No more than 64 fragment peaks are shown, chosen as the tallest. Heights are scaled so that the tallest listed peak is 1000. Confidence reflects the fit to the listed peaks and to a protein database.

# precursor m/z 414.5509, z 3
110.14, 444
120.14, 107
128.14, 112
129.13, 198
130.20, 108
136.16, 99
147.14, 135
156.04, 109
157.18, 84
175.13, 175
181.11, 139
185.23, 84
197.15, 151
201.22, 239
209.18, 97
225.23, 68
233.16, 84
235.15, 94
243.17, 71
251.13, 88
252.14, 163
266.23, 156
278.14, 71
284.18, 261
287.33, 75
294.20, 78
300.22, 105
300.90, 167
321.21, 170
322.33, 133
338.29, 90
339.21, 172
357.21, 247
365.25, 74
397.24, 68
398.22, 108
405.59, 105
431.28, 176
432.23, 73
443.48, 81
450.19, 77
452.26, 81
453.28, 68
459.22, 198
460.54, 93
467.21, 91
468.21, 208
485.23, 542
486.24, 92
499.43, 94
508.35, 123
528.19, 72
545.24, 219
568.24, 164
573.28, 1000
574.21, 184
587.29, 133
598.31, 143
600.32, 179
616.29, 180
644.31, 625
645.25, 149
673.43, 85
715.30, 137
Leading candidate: [Gln->pyro-Glu]-QPLHNALSNHK
Confidence: 99%
Formula: C54H84N18O16
Calculated monoisotopic mass: 1240.6313 Da
Explained intensity: 50%
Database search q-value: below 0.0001
Protein: Putative major capsid protein (SPN3US_0075, G5DEG8)
Protein's organism: Salmonella phage
Neutral mass: 1240.631 Da
Assigned peaks: 147.14 -> y1, 284.18 -> y2, 398.22 -> y3, 485.23 -> y4, 243.17 -> y4^2, 598.31 -> y5, 209.18 -> b2, 459.22 -> b4, 573.28 -> b5, 287.33 -> b5^2, 644.31 -> b6, 129.13 -> y1-H2O, 467.21 -> y4-H2O, 468.21 -> y4-NH3, 278.14 -> b5-H2O^2, 181.11 -> a2, 294.20 -> a3, 431.28 -> a4, 110.14 -> imm H, 486.24 -> y4 isotope, 574.21 -> b5 isotope, 645.25 -> b6 isotope

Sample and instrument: Sample source (organism): Salmonella phage SPN3US. The sample: material: cells; medium: M9CA medium with glucose. Digested with trypsin. MS/MS acquired on Orbitrap Fusion Lumos. The fragment scans are low resolution (about ±0.5 m/z).